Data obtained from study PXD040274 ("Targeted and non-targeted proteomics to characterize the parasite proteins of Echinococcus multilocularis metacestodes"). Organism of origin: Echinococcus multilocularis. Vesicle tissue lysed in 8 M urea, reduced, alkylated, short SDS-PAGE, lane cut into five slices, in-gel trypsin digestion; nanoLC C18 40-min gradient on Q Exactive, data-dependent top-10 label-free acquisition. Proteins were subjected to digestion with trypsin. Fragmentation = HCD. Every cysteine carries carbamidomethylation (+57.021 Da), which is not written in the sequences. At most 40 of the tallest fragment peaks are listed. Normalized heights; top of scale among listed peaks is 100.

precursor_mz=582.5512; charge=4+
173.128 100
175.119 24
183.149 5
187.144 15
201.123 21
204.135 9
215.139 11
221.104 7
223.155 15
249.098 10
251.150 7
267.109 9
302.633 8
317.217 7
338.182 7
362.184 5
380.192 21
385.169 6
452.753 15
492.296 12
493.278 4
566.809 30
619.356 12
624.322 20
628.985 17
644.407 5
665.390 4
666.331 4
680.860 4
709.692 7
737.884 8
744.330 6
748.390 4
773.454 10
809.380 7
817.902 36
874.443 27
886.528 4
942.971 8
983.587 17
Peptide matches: {"SLLEHICNLDIDREPYAIR": "confident"}
Modifications: only the fixed ones; Elemental formula: C101H163N29O32S; Calculated mass: 2326.1740 Da; Mass error: +0.7 ppm; Matched intensity: 75%; Bonds covered: 12 of 18; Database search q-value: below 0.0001; Source protein: Pyruvate kinase (EmuJ_001078100, A0A068YEU5); Position in protein: 34-52; Order taken from the database: S1-L2, L3-E4, I11-D12, P15-I18
Fragment ions: 173.128 -> a2; 175.119 -> y1; 201.123 -> b2; 223.155 -> int(HI-CO); 249.098 -> int(EH-H2O); 251.150 -> int(HI); 267.109 -> int(EH); 362.184 -> int(LEH-H2O); 380.192 -> int(LEH); 452.753 -> y7++; 493.278 -> int(LLEH); 566.809 -> y9++; 619.356 -> y5; 624.322 -> y10++; 628.985 -> y15+++; 680.860 -> y11++; 709.692 -> y17+++; 737.884 -> y12++; 748.390 -> y6; 809.380 -> y13-NH3++; 817.902 -> y13++; 874.443 -> y14++; 942.971 -> y15++